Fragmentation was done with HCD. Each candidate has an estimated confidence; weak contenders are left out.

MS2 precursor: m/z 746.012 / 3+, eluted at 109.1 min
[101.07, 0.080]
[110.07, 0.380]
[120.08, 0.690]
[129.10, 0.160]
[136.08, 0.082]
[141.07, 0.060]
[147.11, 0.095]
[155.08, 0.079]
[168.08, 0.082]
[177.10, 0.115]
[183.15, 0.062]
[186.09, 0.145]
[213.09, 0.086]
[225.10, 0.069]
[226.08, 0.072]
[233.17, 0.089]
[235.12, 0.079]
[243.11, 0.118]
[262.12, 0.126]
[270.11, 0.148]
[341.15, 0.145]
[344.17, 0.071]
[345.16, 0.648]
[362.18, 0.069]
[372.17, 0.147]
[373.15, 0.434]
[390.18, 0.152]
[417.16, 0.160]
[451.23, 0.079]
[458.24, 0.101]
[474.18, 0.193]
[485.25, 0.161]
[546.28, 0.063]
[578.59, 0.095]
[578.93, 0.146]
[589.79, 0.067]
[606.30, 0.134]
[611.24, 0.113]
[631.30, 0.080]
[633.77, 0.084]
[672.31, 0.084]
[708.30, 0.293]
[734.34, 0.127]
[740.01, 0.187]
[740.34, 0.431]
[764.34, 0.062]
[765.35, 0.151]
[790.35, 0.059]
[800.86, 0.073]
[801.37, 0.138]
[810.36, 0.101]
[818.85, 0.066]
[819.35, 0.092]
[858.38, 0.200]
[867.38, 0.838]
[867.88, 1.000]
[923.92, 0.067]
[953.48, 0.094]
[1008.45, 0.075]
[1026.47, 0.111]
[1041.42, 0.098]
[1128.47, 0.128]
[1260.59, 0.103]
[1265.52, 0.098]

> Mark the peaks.
ion	m/z
y4	417.16
y5	474.18
y6	611.24
y7	708.30
y10	1041.42
y11	1128.47
y12	1265.52
y16++	790.35
y17++	818.85
y18++	867.38
y19++	923.92
b2	186.09
b3	243.11
b4	390.18
y18-H2O++	858.38
b2-H2O	168.08
b3-H2O	225.10
b3-NH3	226.08
b4-H2O	372.17
b4-NH3	373.15
b5-H2O	485.25
b11-H2O	953.48
b12-NH3++	546.28
b13-NH3++	589.79
a1	101.07
a4	362.18
prec-H2O+++	740.01
prec-NH3+++	740.34
internal PG	155.08
internal PD	213.09
internal PH	235.12
internal GGF	262.12
internal GPD	270.11
internal GPDA	341.15
imm. H	110.07
imm. F	120.08
y17++ M+1	819.35
y18++ M+1	867.88

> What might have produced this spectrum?
QGGFLPGGGSLHSTMTPHGPDAD
Probability correct: 0.99

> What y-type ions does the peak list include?
y4, y5, y6, y7, y10, y11, y12, y16, y17, y18 and y19.

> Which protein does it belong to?
Homogentisate 1,2-dioxygenase (HGD, Q93099), residues 354 to 376.

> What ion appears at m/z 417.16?
mz=417.16; ion=y4; description=the last 4 residues (PDAD), charge 1+